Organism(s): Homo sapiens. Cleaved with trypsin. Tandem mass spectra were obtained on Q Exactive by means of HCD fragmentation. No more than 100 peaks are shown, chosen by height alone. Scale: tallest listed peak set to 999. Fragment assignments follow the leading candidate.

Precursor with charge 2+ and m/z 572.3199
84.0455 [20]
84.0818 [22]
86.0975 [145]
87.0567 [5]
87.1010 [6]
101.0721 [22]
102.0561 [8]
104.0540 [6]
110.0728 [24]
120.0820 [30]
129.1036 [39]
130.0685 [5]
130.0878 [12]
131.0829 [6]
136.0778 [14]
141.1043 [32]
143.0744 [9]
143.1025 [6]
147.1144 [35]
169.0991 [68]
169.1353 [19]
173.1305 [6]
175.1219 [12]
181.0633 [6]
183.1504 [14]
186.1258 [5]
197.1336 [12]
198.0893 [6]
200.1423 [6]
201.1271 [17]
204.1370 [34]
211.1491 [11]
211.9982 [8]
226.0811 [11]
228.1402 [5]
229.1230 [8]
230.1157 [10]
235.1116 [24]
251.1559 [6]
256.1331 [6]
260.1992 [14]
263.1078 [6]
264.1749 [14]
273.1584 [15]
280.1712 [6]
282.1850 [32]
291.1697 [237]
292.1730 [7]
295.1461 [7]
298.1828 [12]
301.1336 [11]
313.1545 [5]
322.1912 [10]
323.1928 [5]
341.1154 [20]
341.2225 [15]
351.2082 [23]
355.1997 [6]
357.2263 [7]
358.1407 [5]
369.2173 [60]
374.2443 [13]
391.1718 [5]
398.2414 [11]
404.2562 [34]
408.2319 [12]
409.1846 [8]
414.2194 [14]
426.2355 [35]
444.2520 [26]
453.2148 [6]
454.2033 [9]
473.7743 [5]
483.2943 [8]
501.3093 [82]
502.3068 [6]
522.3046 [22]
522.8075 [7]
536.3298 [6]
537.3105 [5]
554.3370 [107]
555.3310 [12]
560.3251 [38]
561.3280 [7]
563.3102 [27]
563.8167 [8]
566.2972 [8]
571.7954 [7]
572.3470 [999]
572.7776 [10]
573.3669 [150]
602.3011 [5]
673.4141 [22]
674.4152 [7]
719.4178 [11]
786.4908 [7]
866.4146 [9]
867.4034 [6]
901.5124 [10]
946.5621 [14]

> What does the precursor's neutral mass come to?
1142.625 Da, found by subtracting 1.00728 from the m/z and multiplying the difference by 2.

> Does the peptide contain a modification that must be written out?
Negative.

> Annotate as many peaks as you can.
147.11  y1+
260.20  y2+
374.24  y3+
560.33  y4+
673.41  y5+
786.49  y6+
901.51  y7+
358.14  b3+
129.10  y1-H2O+
130.09  y1-NH3+
226.08  b2-NH3+
341.12  b3-NH3+
453.21  b4-H2O+
454.20  b4-NH3+
566.30  b5-H2O+
866.41  b7-H2O+
867.40  b7-NH3+
101.07  a1+
563.31  parent-H2O++
414.22  internal IWN
84.05  imm Q-NH3
84.08  imm K-NH3
86.10  imm L/I
87.06  imm N
87.10  imm L/I 13C
561.33  y4+ 13C
563.82  parent-H2O++ 13C
674.42  y5+ 13C

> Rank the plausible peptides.
QNDLIWNIK (prob. 99%)

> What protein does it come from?
Poly [ADP-ribose] polymerase 1 (PARP1, P09874), residues 241 to 249.